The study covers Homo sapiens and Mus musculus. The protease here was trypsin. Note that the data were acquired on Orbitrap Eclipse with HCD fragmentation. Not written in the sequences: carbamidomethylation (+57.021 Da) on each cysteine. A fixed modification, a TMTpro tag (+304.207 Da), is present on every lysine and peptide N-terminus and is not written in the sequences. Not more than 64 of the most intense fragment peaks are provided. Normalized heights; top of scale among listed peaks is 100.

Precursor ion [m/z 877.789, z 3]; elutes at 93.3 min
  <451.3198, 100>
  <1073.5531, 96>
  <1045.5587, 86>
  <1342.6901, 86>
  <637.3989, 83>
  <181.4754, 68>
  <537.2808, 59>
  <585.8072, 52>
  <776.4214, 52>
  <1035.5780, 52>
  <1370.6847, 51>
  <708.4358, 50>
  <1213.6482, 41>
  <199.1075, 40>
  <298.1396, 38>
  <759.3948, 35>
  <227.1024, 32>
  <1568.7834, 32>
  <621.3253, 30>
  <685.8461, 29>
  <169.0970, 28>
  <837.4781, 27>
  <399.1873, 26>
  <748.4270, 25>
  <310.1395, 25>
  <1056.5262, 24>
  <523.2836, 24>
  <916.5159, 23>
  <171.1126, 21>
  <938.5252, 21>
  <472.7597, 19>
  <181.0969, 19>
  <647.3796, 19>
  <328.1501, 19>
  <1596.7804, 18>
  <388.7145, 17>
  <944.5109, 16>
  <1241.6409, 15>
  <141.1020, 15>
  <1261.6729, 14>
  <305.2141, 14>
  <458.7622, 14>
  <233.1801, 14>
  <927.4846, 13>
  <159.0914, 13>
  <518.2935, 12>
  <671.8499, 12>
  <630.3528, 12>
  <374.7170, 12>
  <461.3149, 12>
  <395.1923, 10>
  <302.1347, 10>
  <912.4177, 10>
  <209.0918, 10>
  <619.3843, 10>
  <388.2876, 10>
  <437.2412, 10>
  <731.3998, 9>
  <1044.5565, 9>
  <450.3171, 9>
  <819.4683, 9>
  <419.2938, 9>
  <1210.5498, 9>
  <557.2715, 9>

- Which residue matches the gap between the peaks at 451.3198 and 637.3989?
  The difference is 186.0791, which corresponds to tryptophan (W), residue mass 186.0793.

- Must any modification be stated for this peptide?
  No, none to report.

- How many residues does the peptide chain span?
  It contains 18 residues.

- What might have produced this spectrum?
  RGEEPAEPAEPEPTEAWK - confident

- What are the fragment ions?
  {"141.1020": "internal PA-CO", "159.0914": "imm. W", "169.0970": "internal PA", "171.1126": "internal PT-CO", "181.0969": "internal PT-H2O", "199.1075": "internal PT", "209.0918": "internal EP-H2O", "227.1024": "internal EP", "298.1396": "internal EPA", "302.1347": "internal TEA", "305.2141": "cleaved tag", "310.1395": "internal EPT-H2O", "328.1501": "internal EPT", "388.7145": "b4^2", "395.1923": "internal PAEP", "399.1873": "internal PTEA", "437.2412": "b5^2", "451.3198": "y1", "461.3149": "b1", "472.7597": "b6^2", "518.2935": "y6^2", "537.2808": "b7^2", "585.8072": "b8^2", "619.3843": "a3", "621.3253": "b9^2", "630.3528": "b3-NH3", "637.3989": "y2", "647.3796": "b3", "685.8461": "b10^2", "708.4358": "y3", "748.4270": "a4", "759.3948": "b4-NH3", "776.4214": "b4", "819.4683": "y4-H2O", "837.4781": "y4", "916.5159": "a6", "927.4846": "b6-NH3", "938.5252": "y5", "944.5109": "b6", "1035.5780": "y6", "1045.5587": "a7", "1056.5262": "b7-NH3", "1073.5531": "b7", "1213.6482": "a9", "1241.6409": "b9", "1261.6729": "y8", "1342.6901": "a10", "1370.6847": "b10", "1568.7834": "a12", "1596.7804": "b12"}

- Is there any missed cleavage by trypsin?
  1 skipped, after R1.

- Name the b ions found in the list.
  b1, b3, b4, b5, b6, b7, b8, b9, b10 and b12.

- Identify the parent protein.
  Protein 4.1 (Epb41, P48193, Mus musculus), residues 592 to 609.

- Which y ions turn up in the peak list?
  y1, y2, y3, y4, y5, y6 and y8.